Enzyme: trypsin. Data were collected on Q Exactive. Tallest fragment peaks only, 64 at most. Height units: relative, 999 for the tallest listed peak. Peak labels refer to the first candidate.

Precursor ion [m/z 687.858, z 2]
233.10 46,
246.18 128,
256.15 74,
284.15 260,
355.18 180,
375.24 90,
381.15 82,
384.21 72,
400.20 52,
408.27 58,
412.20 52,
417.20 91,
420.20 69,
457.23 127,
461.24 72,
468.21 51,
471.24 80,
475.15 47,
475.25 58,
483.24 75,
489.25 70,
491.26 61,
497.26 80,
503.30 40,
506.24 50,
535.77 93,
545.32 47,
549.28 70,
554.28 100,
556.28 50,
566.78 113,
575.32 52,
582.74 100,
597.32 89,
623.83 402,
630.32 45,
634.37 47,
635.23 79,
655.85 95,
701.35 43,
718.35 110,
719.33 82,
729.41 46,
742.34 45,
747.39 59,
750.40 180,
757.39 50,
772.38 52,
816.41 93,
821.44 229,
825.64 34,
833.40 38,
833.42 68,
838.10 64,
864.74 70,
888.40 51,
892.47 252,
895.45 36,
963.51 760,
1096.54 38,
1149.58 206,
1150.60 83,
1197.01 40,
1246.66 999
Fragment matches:
- y2 +VK, 246.18
- y6, 750.40
- y7 +A, 821.44
- y8 +A, 892.47
- y9 +A, 963.51
- y10 +W, 1149.58
- y11 +P, 1246.66
- y11²⁺, 623.83
- b4, 412.20
- b5 +A, 483.24
- b6 +A, 554.28
- b8 +AF, 772.38
- y10-NH3²⁺, 566.78
- int. APW, 355.18
- int. AFLE, 461.24
Assignment: GAPWAAAFLEDVK
Estimated probability: 0.99
Mods: none
Formula: C65H95N15O18
Calculated mass: 1373.6980 Da
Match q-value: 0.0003
From protein: Uncharacterized protein (CHLRE_13g581600v5, A8HTX7)
Stretches of unproven order: G1-A2, L9-D11, V12-K13